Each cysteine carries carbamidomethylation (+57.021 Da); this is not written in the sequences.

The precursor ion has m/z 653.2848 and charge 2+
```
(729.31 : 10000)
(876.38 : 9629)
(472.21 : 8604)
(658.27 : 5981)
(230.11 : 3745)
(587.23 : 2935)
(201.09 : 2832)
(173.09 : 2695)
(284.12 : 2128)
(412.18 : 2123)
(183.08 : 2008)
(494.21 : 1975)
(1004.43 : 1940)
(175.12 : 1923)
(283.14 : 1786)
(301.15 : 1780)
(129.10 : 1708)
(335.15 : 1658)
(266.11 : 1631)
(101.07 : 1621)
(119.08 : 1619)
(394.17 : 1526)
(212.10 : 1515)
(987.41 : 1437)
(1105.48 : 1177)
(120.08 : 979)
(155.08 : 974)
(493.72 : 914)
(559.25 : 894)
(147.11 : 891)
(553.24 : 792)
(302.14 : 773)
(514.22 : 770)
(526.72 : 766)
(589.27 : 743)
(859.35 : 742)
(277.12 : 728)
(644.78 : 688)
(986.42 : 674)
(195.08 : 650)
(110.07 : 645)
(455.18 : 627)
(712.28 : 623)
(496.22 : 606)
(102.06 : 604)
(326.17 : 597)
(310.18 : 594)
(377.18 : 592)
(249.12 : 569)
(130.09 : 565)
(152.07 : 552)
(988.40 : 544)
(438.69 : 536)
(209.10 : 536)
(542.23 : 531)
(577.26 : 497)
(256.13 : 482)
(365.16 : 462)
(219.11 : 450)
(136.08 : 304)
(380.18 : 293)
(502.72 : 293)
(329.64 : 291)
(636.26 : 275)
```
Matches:
1) EATQFAADHCR | very high, 99%
Elemental formula: C53H80N18O19S
Monoisotopic mass: 1304.5568 Da
Mass error: -1.3 ppm
Matched intensity: 81%
Backbone bonds with an ion: 9 of 10
Neutral mass: 1304.555 Da
Stretches of unproven order: E1-A2
Assigned peaks:
ion	m/z
y6	729.31
y7	876.38
y3	472.21
y5	658.27
int. TQ	230.11
y4	587.23
b2	201.09
a2	173.09
b3-H2O	284.12
b4-H2O	412.18
b2-H2O	183.08
y8-NH3++	494.21
y8	1004.43
y1	175.12
int. ATQ-H2O	283.14
int. ATQ	301.15
y2	335.15
Q immonium	101.07
int. TQ-H2O	212.10
y8-NH3	987.41
y9	1105.48
F immonium	120.08
y8-H2O++	493.72
b5-H2O	559.25
y9++	553.24
b3	302.14
y7-NH3	859.35
y8-H2O	986.42
H immonium	110.07
y3-NH3	455.18
y6-NH3	712.28
a1	102.06
int. TQF	377.18
y8-NH3 isotope	988.40
y7++	438.69
b5	577.26
y6++	365.16
int. FA	219.11
y8++	502.72
y5++	329.64

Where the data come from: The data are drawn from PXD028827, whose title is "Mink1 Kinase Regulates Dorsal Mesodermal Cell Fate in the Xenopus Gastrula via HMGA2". The sample was taken from Xenopus tropicalis. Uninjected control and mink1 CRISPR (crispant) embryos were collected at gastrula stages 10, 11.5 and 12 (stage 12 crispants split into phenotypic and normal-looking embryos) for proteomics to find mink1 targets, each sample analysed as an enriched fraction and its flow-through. Note that the instrument was LTQ Orbitrap Elite.